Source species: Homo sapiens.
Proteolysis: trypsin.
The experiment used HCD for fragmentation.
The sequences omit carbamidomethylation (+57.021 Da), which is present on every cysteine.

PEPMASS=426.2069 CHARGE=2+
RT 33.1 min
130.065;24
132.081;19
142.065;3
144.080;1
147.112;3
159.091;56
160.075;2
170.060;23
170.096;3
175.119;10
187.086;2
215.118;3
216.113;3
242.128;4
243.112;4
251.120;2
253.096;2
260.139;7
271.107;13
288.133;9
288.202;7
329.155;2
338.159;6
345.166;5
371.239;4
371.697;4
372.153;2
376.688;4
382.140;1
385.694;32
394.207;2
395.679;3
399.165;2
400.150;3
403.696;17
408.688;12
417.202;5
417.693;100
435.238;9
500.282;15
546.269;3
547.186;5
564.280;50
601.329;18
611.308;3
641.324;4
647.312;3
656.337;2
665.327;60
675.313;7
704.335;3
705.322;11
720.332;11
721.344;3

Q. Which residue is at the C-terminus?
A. Arginine (R)

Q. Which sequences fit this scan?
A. WTEM(+15.99)IR
P(correct): 0.99

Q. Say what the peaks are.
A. p-NH3++ = 417.693; y5 = 665.327; imm W = 159.091; y4 = 564.280; y5-CH4SO = 601.329; y4-CH4SO = 500.282; y1 = 175.119; y3 = 435.238; b2 = 288.133; a2 = 260.139; y2 = 288.202; p-H2O++ = 417.202; y3-CH4SO = 371.239; y5-H2O = 647.312; y4-H2O = 546.269; p-CH4SO++ = 394.207; b3-H2O = 399.165

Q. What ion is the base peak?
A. You are looking at p-NH3++ at m/z 417.693, which corresponds to the whole peptide after loss of ammonia.

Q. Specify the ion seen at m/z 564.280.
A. m/z 564.280 is assigned as y4, that is, the last 4 residues (EMIR), charge 1+.

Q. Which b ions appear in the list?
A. b2.